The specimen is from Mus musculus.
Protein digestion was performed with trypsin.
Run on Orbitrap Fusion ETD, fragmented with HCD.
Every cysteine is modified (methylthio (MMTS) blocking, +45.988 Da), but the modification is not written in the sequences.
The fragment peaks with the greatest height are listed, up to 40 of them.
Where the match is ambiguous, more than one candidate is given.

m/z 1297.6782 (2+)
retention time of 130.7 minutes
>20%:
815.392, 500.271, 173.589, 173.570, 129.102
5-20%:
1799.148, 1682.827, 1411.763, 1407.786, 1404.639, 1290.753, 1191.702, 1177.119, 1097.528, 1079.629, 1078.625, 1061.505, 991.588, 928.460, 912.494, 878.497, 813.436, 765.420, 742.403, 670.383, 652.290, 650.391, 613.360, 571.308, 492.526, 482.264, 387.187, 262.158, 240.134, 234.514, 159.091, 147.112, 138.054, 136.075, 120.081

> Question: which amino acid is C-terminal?
Lysine, written K.

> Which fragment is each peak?
147.11 y1 +K, 650.39 y5, 765.42 y6 +D, 878.50 y7 +L, 991.59 y8 +L, 1078.63 y9 +S, 1191.70 y10 +L, 1290.75 y11 +V, 1682.83 y14 +CQD, 500.27 b4, 613.36 b5 +L, 742.40 b6 +E, 813.44 b7 +A, 912.49 b8 +V, 1061.51 b9 +C, 129.10 y1-H2O, 482.26 b4-H2O, 387.19 int EKE, 136.08 imm. Y, 1079.63 y9 iso1

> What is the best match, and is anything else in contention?
IEKELEAVCQDVLSLLDNYLIK (99%)

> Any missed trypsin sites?
1, C-terminal to K3.